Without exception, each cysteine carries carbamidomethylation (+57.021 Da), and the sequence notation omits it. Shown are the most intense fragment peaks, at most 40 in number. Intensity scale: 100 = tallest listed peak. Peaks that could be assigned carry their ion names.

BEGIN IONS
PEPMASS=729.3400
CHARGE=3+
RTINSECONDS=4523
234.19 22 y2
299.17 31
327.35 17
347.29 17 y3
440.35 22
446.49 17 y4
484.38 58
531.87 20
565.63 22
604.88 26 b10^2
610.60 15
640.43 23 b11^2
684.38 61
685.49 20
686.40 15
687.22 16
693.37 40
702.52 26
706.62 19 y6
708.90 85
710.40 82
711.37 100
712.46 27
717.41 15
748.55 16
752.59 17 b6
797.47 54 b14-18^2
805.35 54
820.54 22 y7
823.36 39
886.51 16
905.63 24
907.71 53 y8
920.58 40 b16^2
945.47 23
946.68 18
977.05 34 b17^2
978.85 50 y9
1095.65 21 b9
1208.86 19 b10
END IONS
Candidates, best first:
1. SEM[Oxidation]KMEIDDLASNMEVISK	55%
2. SEMKM[Oxidation]EIDDLASNMEVISK	45%
The doubt is over which residue is modified.
Protein: Myosin-1 (Myh1, Q5SX40)
Measured neutral mass: 2184.998 Da

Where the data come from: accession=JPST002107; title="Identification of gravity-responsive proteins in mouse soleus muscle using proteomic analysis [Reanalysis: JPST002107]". Derived from Mus musculus. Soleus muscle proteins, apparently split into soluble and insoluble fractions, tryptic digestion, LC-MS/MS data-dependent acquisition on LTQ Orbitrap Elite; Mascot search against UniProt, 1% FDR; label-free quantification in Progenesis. Digestion of the proteins employed trypsin. Fragment spectra were generated by CID and measured on LTQ Orbitrap Elite. Fragment m/z values are accurate only to about 0.5.